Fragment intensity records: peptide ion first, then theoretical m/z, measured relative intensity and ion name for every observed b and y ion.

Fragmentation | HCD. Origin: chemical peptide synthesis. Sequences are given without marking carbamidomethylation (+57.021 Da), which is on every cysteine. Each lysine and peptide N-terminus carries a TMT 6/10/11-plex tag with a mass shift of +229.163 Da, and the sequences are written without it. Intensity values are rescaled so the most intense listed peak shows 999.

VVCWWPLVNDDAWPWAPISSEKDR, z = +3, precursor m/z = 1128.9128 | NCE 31
175.119 190 y1
329.239 180 b1
428.307 140 b2
475.759 50 y6++
580.827 230 y8++
588.338 140 b3
616.346 70 y9++
757.912 999 y11++
774.417 290 b4
850.952 160 y12++
886.470 220 y13++
943.984 140 y14++
950.510 60 y6
960.496 819 b5
1160.647 639 y8
1170.633 180 b7
1213.121 170 y19++
1231.684 200 y9
1269.702 190 b8
1306.161 90 y20++
1417.764 90 y10
1498.771 50 b10
1514.816 569 y11
1613.798 100 b11
1684.835 110 b12
1870.915 70 b13

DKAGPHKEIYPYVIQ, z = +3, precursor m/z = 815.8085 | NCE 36
147.076 941 y1
260.160 431 y2
345.197 157 b1
351.731 20 b2++
387.250 59 b3++
415.760 118 b4++
464.287 39 b5++
532.816 59 b6++
619.345 39 y5
702.455 59 b2
711.445 235 b7++
773.492 59 b3
775.967 999 b8++
830.514 78 b4
832.509 784 b9++
836.967 59 y12++
914.040 803 b10++
962.567 118 b11++
1044.098 372 b12++
1064.625 59 b6
1093.632 118 b13++

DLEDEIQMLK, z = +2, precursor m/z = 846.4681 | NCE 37
345.197 949 b1
376.276 999 y1
458.281 310 b2
489.360 470 y2
587.324 390 b3
620.400 430 y3
702.351 999 b4
748.459 370 y4
831.393 819 b5
861.543 170 y5
944.477 370 b6
990.586 230 y6
1072.536 450 b7
1105.612 120 y7
1203.576 190 b8
1234.655 80 y8
1316.661 100 b9
1347.739 80 y9

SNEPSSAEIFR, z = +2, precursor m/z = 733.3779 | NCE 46
175.119 999 y1
317.202 210 b1
322.187 130 y2
431.245 280 b2
435.271 190 y3
560.288 629 b3
564.314 20 y4
635.351 40 y5
722.383 50 y6
744.373 90 b5
809.415 20 y7
831.405 160 b6
902.442 110 b7
906.468 220 y8
1031.484 90 b8

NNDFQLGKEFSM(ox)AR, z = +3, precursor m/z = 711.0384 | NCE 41
175.119 400 y1
246.156 170 y2
344.213 210 b1
458.256 180 b2
573.283 999 b3
688.390 100 b8++
706.382 10 y10++
720.351 250 b4
752.912 130 b9++
826.446 50 b10++
848.410 300 b5
869.962 50 b11++
961.494 100 b6
1018.516 80 b7

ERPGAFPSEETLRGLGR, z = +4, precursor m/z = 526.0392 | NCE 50
175.119 999 y1
232.140 164 y2
258.161 82 b2++
279.677 27 y5++
335.198 68 b4++
336.219 68 y6++
359.213 287 b1
370.716 260 b5++
386.743 123 y7++
402.246 671 y4
444.250 383 b6++
451.264 96 y8++
492.777 192 b7++
515.314 110 b2
515.786 27 y9++
536.293 246 b8++
558.347 27 y5
559.302 192 y10++
586.311 68 b14+++
600.814 205 b9++
607.828 178 y11++
665.335 110 b10++
669.388 41 b4
681.362 41 y12++
715.859 55 b11++
740.425 68 b5
793.918 41 y15++
887.494 137 b6
1117.596 27 y10

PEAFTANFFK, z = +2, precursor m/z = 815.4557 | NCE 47
327.223 30 b1
376.276 430 y1
456.266 999 b2
523.344 200 y2
527.303 549 b3
670.413 80 y3
674.371 260 b4
775.419 150 b5
784.456 50 y4
846.456 60 b6
855.493 40 y5
956.540 20 y6
960.499 100 b7
1103.609 10 y7

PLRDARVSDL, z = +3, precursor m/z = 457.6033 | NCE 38
132.102 846 y1
247.129 333 y2
298.708 436 b3++
327.223 154 b1
356.221 999 b4++
391.740 205 b5++
440.307 743 b2
466.251 77 y8++
469.790 77 b6++
562.841 103 b8++
589.330 103 y5
660.367 641 y6
775.394 333 y7
782.472 51 b5